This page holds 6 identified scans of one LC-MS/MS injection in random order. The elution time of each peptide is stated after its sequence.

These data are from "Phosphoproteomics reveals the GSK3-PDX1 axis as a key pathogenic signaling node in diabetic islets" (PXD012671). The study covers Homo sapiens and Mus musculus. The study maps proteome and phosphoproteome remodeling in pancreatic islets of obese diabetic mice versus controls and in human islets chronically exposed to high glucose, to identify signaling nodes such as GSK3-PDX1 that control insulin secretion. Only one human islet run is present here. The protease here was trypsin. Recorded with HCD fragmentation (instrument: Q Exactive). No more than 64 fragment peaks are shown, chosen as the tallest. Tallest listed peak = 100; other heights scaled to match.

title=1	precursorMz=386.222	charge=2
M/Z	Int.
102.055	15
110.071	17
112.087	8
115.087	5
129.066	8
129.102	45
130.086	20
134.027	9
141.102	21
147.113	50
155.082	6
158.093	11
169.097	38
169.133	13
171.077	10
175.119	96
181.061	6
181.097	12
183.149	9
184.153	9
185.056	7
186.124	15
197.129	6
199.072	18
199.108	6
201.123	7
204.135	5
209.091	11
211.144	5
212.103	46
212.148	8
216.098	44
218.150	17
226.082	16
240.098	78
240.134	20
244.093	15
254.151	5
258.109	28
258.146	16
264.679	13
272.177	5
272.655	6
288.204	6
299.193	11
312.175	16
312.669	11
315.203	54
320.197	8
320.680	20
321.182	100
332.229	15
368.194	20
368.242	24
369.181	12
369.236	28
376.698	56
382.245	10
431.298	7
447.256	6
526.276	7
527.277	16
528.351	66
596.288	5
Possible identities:
  NEPVGKK (confidence 85%)
  something else (confidence 15%)
Identified fragments: y5 (528.351), y3-NH3 (315.203), y1 (147.113), y1-H2O (129.102), a2 (216.098), y1-NH3 (130.086), b2-H2O (226.082), b2 (244.093), imm E (102.055), y3 (332.229), y5++ (264.679), int PVGK (382.245), y6-H2O++ (320.197), y4 (431.298), int PVG (254.151)
Eluted at 3.3 min

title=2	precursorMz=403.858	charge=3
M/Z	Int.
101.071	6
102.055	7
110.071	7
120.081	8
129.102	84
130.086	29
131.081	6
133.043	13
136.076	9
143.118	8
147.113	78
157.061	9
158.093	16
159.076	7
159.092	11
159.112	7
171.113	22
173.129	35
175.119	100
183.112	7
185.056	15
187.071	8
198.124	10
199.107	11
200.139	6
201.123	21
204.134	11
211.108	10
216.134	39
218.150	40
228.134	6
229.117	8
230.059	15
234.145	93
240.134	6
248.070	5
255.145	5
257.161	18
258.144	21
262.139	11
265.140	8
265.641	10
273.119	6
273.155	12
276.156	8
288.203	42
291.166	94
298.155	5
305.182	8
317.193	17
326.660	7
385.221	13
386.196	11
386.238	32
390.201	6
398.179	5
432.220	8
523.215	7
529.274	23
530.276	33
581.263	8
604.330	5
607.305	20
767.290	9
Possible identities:
  KWKDESC(+57.02)EK (confidence 99%)
Identified fragments: y1-H2O (129.102), y1 (147.113), y1-NH3 (130.086), y2-H2O (258.144), b2++ (158.093), imm C(cam) (133.043), imm W (159.092), y6 (767.290), y2 (276.156), y4 (523.215), imm E (102.055), b2-NH3 (298.155), precursor-NH3+++ (398.179)
Eluted at 10.0 min

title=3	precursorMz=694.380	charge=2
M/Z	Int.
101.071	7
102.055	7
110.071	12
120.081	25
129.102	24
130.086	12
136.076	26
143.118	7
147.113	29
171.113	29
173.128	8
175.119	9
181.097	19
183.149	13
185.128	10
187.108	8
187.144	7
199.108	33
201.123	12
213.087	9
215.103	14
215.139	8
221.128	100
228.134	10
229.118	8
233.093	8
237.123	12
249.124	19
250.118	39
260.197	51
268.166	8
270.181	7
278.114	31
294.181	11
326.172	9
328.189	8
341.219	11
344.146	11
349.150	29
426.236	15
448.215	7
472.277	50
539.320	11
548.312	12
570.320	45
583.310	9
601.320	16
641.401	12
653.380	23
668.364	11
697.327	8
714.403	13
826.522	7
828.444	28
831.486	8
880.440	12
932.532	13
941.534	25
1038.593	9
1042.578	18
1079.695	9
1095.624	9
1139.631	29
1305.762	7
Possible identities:
  TFPTINIEPDIK (confidence 99%)
Identified fragments: a2 (221.128), y2 (260.197), y4 (472.277), y10++ (570.320), int PT (199.108), int PT-CO (171.113), y1 (147.113), y10 (1139.631), y7 (828.444), y8 (941.534), imm F (120.081), y1-H2O (129.102), b2 (249.124), int PT-H2O (181.097), y9 (1042.578), y5 (601.320), int PTIN (426.236), y6 (714.403), int DI-CO (201.123), y1-NH3 (130.086), int PTINIE (668.364), int INI (341.219), int PTINI (539.320), int IN (228.134), y5-H2O (583.310), int PDI (326.172), int PD (213.087), int DI (229.118), int TI (215.139), imm E (102.055), int TI-CO (187.144)
Eluted at 95.9 min

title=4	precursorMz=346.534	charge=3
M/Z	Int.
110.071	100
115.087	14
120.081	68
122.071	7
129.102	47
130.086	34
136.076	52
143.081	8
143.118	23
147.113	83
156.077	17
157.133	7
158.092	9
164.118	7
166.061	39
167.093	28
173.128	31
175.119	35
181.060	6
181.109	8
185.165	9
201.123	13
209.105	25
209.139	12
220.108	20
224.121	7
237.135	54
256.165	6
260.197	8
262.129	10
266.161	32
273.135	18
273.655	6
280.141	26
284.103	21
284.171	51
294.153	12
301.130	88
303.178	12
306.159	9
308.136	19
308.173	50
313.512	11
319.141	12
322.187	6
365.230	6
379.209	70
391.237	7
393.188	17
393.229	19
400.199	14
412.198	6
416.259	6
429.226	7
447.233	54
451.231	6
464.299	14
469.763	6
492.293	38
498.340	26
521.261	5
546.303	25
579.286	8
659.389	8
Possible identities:
  VHAALVYHK (confidence 99%)
Identified fragments: imm H (110.071), int YH (301.130), y1 (147.113), b4 (379.209), b2 (237.135), y3 (447.233), imm Y (136.076), y2 (284.171), b3 (308.173), y1-H2O (129.102), b5 (492.293), y1-NH3 (130.086), y2-H2O (266.161), int HAA (280.141), y4 (546.303), int HA (209.105), int YH-CO (273.135), int VYH (400.199), int AA-CO (115.087), a5 (464.299), a2 (209.139), y8+++ (313.512), y5 (659.389), int HA-CO (181.109), int AA (143.081), y3++ (224.121), y3-H2O (429.226), y4++ (273.655), y8++ (469.763), int AAL (256.165)
Eluted at 27.0 min

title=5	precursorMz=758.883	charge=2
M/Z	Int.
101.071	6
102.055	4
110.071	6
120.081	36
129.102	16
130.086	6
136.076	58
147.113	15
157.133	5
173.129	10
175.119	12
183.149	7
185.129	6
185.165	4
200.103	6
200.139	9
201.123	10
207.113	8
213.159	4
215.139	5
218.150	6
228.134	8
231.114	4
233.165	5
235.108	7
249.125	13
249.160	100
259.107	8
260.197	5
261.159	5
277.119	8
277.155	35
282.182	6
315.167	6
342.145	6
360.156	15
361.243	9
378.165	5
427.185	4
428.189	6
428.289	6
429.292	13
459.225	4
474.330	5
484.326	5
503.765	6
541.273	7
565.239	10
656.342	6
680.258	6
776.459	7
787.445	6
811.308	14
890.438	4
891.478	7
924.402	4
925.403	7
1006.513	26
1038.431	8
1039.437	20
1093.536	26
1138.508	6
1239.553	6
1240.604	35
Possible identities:
  YIFSDDSSQLTIK (confidence 99%)
Identified fragments: a2 (249.160), imm Y (136.076), imm F (120.081), y11 (1240.604), b2 (277.155), y9 (1006.513), y10 (1093.536), y1-H2O (129.102), y1 (147.113), y3 (361.243), int FS-CO (207.113), y8 (891.478), y7 (776.459), int FS (235.108), imm Q (101.071), y9++ (503.765), b11-H2O (1239.553), b10-H2O (1138.508), y1-NH3 (130.086), y2 (260.197), y4 (474.330), int IF-CO (233.165), int LT (215.139), int IF (261.159)
Apparently also in the isolation window: EFTVNIMDTC(+57.02)ER (2+, m/z 757.83): y1 (175.119), b2 (277.119), b3 (378.165), y4 (565.239), y6 (811.308), y8 (1038.431)
Eluted at 78.5 min

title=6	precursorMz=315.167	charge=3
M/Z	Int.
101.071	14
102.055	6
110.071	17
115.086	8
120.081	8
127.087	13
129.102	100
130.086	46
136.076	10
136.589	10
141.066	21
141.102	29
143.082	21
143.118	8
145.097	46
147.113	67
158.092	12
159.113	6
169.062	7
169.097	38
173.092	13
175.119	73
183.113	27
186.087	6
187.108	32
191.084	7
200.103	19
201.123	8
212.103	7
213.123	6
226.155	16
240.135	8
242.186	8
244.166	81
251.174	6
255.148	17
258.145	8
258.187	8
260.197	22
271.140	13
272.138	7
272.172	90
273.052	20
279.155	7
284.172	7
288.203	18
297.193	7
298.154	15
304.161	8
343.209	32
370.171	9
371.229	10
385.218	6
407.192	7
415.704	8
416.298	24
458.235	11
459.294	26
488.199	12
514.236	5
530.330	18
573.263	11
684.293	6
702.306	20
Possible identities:
  IKEDDAPR (confidence 99%)
Identified fragments: y2 (272.172), y1 (175.119), y3 (343.209), y6 (702.306), y2-NH3 (255.148), int KEDD (488.199), y1-NH3 (158.092), y5 (573.263), y4 (458.235), y2++ (136.589), b3 (371.229), y7++ (415.704), b2 (242.186), y7-NH3++ (407.192), imm E (102.055), y6-H2O (684.293)
Eluted at 13.0 min